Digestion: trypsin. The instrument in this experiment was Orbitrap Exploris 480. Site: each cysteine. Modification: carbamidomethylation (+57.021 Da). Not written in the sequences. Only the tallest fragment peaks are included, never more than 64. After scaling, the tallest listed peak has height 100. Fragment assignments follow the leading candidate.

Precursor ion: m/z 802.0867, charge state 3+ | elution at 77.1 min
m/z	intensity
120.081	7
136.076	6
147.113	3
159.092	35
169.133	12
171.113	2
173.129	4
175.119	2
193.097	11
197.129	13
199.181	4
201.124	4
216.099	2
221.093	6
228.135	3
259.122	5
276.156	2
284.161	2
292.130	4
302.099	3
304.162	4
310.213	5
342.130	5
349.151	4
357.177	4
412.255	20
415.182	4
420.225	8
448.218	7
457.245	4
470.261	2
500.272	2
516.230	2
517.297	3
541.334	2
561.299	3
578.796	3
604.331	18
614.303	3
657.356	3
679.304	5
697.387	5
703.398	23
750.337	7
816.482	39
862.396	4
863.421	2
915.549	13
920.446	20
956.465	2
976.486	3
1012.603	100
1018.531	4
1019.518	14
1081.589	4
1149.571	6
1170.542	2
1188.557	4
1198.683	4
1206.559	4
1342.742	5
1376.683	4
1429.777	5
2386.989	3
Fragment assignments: y1 +K 147.113, y2 +E 276.156, y4 +QL 517.297, y5 +S 604.331, y6 +V 703.398, y7 +I 816.482, y8 +V 915.549, y9 +P 1012.603, y10 +W 1198.683, y12 +GS 1342.742, y13 +S 1429.777, b2 +GY 221.093, b3 +A 292.130, b4 +G 349.151, b5 +V 448.218, b6 +I 561.299, b9 +DDA 862.396, b13 1206.559, y4-NH3 500.272, b13-H2O 1188.557, a2 193.097, a5 420.225, internal PV-CO 169.133, internal LS-CO 173.129, internal PV 197.129, internal LS 201.124, internal SQ 216.099, internal AGV 228.135, internal DDA 302.099, internal PVI 310.213, internal IDDA 415.182, imm. Y 136.076, imm. W 159.092
Plausible peptides: {"GYAGVIDDALSGSWPVIVSQLEK": "99%"}
Modified residues: none
Chemical formula: C109H170N26O35
Precursor mass error: +2.5 ppm
Intensity explained: 70%
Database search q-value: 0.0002
Measured neutral mass: 2403.238 Da